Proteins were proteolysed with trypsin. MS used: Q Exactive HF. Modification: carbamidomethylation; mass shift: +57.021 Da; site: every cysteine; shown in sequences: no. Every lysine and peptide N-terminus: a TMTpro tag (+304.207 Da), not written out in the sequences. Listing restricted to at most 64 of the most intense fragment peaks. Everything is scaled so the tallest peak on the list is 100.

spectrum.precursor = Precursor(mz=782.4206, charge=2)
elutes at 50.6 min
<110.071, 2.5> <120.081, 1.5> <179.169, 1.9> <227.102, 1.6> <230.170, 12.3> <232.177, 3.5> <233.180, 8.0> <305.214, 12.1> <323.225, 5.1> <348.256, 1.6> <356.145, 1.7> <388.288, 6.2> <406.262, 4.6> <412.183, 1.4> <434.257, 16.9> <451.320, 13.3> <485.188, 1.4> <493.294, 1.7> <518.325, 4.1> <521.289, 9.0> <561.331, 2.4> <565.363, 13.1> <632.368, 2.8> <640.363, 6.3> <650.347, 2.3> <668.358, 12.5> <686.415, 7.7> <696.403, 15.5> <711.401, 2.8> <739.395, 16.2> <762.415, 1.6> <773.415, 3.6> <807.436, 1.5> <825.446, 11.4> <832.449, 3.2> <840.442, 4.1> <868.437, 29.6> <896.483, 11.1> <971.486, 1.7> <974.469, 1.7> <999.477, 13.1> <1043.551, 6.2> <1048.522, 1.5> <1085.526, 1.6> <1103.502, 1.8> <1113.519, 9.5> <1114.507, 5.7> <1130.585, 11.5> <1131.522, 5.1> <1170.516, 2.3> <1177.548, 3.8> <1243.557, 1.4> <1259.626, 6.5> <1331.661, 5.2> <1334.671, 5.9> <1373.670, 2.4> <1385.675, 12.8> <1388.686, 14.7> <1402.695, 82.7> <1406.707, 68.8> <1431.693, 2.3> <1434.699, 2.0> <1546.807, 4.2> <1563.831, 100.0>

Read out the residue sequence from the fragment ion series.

Precursor neutral mass is 1562.827 Da (m/z 782.4206, charge state 2+).

Reading the y ions from the C-terminus, with water plus a proton (19.018) as the start:
y1 451.320: +432.302 = K(+304.21)
y2 565.363: +114.043 = N
y3 696.403: +131.040 = M
y4 825.446: +129.043 = E
y5 896.483: +71.037 = A
y6 1043.551: +147.068 = F
y7 1130.585: +87.034 = S
MH+ exceeds the last y ion by 433.25, corresponding to E with the terminal +304.21

b series, reading in from the N-terminus, initial value a proton (1.007):
b1 434.257: +433.250 = E with the terminal +304.21
b2 521.289: +87.032 = S
b3 668.358: +147.069 = F
b4 739.395: +71.037 = A
b5 868.437: +129.042 = E
b6 999.477: +131.040 = M
b7 1113.519: +114.042 = N
MH+ less water exceeds the last b ion by 432.30, corresponding to K(+304.21)

The sequence assigned to this spectrum is ESFAEMNK, and its computed mass is 1562.826 Da.

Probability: 99%
Interpreted peaks:
451.320 → y1
565.363 → y2
696.403 → y3
825.446 → y4
896.483 → y5
1043.551 → y6
1130.585 → y7
434.257 → b1
521.289 → b2
668.358 → b3
739.395 → b4
868.437 → b5
999.477 → b6
1113.519 → b7
807.436 → y4-H2O
650.347 → b3-H2O
406.262 → a1
493.294 → a2
640.363 → a3
711.401 → a4
840.442 → a5
971.486 → a6
1085.526 → a7
773.415 → precursor-H2O²⁺
1563.831 → precursor
120.081 → Imm-F
305.214 → cleaved tag